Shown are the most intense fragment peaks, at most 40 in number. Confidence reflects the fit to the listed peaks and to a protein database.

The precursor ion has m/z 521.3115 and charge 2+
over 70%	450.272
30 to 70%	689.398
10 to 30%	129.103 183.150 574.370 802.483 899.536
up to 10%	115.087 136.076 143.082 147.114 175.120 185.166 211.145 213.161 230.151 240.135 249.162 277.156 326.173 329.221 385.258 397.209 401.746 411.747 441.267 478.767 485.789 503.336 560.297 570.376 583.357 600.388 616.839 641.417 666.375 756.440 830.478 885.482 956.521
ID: AAPLDATVKR
Match confidence: very high, 99%
PTMs: none
Theoretical neutral mass: 1040.5978 Da
Intensity explained: 76%
Bond coverage: 7 of 9
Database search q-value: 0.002
From protein: Pyruvate carboxylase (C3Y92_12890, A0A4P6HN69)
Location: 1168-1177
Residues the ladder does not order: T7-K9
Ions assigned: 115.087 = a(2); 143.082 = b(2); 175.120 = y(1); 183.150 = internal PL-CO; 211.145 = internal PL; 240.135 = b(3); 326.173 = internal PLD; 329.221 = internal TVK; 385.258 = y(3)-NH3; 397.209 = internal APLD; 401.746 = y(7)²⁺; 441.267 = y(8)-H2O²⁺; 450.272 = y(8)²⁺; 485.789 = y(9)²⁺; 503.336 = y(4); 574.370 = y(5); 689.398 = y(6); 802.483 = y(7); 899.536 = y(8)

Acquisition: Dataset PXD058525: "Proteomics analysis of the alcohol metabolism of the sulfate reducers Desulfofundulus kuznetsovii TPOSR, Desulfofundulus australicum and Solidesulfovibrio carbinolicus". Sample details: material: cells; genotype: wild type; treatment: electron donor: methanol; dose: 20 mM; medium: sulfate basal medium with cobalt and vitamin B12; time: mid-exponential phase. Digested with trypsin. MS instrument: Orbitrap Exploris 480 | fragmentation: HCD.